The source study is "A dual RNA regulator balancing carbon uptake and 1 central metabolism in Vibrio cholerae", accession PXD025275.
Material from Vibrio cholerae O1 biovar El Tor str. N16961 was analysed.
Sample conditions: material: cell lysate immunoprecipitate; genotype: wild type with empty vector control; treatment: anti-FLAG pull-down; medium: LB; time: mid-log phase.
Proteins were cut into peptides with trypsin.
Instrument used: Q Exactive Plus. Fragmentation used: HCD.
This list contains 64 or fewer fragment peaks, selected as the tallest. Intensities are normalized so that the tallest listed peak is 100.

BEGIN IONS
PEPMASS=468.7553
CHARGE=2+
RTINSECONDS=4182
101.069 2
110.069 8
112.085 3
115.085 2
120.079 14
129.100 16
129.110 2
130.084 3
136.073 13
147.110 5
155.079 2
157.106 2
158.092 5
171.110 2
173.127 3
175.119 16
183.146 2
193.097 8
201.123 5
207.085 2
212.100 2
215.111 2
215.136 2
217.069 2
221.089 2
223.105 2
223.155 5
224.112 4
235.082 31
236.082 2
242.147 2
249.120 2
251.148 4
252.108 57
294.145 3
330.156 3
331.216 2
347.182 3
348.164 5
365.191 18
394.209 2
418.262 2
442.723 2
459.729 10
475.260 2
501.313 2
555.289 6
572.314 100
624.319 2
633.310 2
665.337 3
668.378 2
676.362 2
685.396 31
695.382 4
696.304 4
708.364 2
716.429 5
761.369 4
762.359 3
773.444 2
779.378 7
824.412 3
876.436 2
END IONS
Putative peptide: NHIPNSVR
Match confidence: secure, 98%
Modified residues: none
Chemical formula: C39H65N15O12
Monoisotopic mass: 935.4937 Da
Explained intensity: 64%
Bonds covered: 4 of 7
Taxon: Vibrio cholerae
Measured neutral mass: 935.496 Da
Residues whose order the peaks leave open: N1-H2, N5-V7
Fragment matches: 110.069 -> imm H, 112.085 -> imm R-NH3, 158.092 -> y1-NH3, 175.119 -> y1, 212.100 -> PN internal, 223.155 -> HI-CO internal, 224.112 -> a2, 235.082 -> b2-NH3, 251.148 -> HI internal, 252.108 -> b2, 347.182 -> b3-H2O, 348.164 -> b3-NH3, 365.191 -> b3, 475.260 -> y4, 555.289 -> y5-NH3, 572.314 -> y5, 685.396 -> y6